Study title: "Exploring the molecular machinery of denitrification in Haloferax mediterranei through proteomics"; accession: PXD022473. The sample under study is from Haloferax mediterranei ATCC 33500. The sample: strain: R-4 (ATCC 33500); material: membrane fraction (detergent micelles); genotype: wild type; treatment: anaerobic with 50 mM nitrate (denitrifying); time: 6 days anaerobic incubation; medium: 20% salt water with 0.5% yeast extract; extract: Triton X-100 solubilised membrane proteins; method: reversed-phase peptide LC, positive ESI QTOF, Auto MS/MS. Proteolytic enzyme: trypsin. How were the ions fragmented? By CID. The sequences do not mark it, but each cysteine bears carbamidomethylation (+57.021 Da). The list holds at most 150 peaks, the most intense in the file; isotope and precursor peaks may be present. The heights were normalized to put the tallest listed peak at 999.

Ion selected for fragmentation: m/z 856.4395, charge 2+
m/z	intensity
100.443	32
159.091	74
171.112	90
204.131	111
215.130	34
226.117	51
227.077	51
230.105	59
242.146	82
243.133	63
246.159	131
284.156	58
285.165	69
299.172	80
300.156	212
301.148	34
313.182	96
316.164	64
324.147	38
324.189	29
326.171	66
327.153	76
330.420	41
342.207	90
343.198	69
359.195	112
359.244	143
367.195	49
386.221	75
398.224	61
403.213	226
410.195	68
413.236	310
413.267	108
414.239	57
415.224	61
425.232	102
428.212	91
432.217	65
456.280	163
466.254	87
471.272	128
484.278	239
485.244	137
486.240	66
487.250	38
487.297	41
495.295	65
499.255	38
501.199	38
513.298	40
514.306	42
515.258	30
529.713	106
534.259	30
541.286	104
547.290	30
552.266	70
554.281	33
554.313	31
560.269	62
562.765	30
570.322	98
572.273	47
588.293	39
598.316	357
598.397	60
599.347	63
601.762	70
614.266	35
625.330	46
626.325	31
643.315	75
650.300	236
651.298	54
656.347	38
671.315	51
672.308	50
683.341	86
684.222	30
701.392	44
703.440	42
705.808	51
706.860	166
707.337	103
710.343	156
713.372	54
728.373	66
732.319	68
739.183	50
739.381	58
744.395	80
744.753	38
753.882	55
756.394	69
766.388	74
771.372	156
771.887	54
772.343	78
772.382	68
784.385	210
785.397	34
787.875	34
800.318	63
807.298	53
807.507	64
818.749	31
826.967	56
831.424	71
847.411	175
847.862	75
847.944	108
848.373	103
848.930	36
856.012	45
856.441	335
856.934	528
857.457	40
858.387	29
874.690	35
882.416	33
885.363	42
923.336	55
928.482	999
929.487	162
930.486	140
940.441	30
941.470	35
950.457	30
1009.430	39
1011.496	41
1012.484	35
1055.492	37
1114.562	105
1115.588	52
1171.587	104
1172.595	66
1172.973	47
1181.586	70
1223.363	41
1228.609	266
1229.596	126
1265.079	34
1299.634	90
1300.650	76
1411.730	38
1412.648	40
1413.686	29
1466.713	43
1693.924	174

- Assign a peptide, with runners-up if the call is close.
  AVELAGGWPSQEQIAR (99%)

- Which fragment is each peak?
  y2 246.16; y3 359.24; y4 487.30; y6 744.40; y7 831.42; y8 928.48; y9 1114.56; y10 1171.59; y11 1228.61; y12 1299.63; y13^2 706.86; y14^2 771.37; b2 171.11; b3 300.16; b4 413.24; b5 484.28; b6 541.29; b7 598.32; b8 784.39; b14 1466.71; y3-NH3 342.21; b8-H2O 766.39; b10-H2O 950.46; a5 456.28; a6 513.30; a7 570.32; prec-NH3^2 847.94; prec^2 856.44; int(LAGG) 299.17; imm. W 159.09; b4+i 414.24; y8+i 929.49; y8+2i 930.49; y10+i 1172.60

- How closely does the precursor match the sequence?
  Error -2.6 ppm vs. calculated m/z 856.4417.

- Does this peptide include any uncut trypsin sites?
  Missed sites: 0.